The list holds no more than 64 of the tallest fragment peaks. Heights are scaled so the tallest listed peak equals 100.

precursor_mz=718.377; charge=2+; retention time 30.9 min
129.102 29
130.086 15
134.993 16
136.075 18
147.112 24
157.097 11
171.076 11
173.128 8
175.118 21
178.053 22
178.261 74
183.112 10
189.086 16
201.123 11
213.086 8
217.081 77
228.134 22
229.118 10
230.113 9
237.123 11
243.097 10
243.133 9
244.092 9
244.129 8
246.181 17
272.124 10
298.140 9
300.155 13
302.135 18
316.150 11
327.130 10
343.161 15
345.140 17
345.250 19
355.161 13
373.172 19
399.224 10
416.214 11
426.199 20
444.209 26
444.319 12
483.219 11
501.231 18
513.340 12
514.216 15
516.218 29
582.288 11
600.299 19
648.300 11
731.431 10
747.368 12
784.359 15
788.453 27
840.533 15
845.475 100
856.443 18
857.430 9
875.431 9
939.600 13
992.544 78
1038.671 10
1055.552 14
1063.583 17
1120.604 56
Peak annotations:
845.48 → y9
992.54 → y10
217.08 → b2
129.10 → y1-H2O
788.45 → y8
147.11 → y1
373.17 → b8-NH3++
345.25 → y3
345.14 → int GGTE
1063.58 → y11
246.18 → y2
189.09 → a2
130.09 → y1-NH3
444.32 → y4
731.43 → y7
Best hit: DTRAFGGGTEVVVK
Certainty: highly likely, 90%
Could also be: nothing close
Elemental formula: C62H102N18O21
Peptide ends: one end was not made by the enzyme
Residues whose order the peaks leave open: D1-T2, G8-E10

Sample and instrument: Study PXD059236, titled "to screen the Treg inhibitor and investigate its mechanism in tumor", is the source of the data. Organism: Homo sapiens. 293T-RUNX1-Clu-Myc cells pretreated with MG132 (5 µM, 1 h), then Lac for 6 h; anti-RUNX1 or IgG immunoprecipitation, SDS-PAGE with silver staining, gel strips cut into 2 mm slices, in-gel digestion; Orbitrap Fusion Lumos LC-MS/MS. The sample: strain: HEK293T expressing RUNX1-Clu-Myc; genotype: overexpression of RUNX1-Clu-Myc; treatment: MG132 then Lanatoside C; dose: MG132 5 µM; time: MG132 1 h, then Lanatoside C 6 h. Peptides were produced with trypsin as the protease. Tandem mass spectra were obtained on Orbitrap Fusion Lumos by means of HCD fragmentation.